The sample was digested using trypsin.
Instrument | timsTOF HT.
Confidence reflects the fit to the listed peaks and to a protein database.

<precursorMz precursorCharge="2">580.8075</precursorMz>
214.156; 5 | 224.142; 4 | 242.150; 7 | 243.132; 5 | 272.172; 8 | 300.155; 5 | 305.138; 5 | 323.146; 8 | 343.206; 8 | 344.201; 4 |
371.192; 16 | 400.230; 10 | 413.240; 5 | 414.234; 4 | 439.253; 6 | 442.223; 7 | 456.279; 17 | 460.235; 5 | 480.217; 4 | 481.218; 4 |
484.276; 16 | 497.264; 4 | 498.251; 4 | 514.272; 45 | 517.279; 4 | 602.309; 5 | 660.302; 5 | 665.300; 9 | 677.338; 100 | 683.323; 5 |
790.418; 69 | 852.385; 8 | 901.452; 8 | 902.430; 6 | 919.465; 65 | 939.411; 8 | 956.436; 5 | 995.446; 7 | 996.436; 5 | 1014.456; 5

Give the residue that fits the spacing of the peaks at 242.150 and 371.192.
Gap of 129.042 observed, consistent with residue mass 129.043 for glutamate (E).

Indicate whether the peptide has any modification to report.
Negative.

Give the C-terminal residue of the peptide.
Arginine, R.

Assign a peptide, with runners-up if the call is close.
AGIELYNGAPR (99%)

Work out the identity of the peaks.
a3 at 214.156 | b3-H2O at 224.142 | b3 at 242.150 | IE internal at 243.132 | y2 at 272.172 | GIE internal at 300.155 | y3 at 343.206 | b4 at 371.192 | y4 at 400.230 | GIEL internal at 413.240 | a5 at 456.279 | y8++ at 460.235 | b5 at 484.276 | y5 at 514.272 | y6-NH3 at 660.302 | y6 at 677.338 | y7 at 790.418 | y8-H2O at 901.452 | y8-NH3 at 902.430 | y8 at 919.465

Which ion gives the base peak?
That's y6 at m/z 677.338, in other words the last 6 residues (YNGAPR), charge 1+.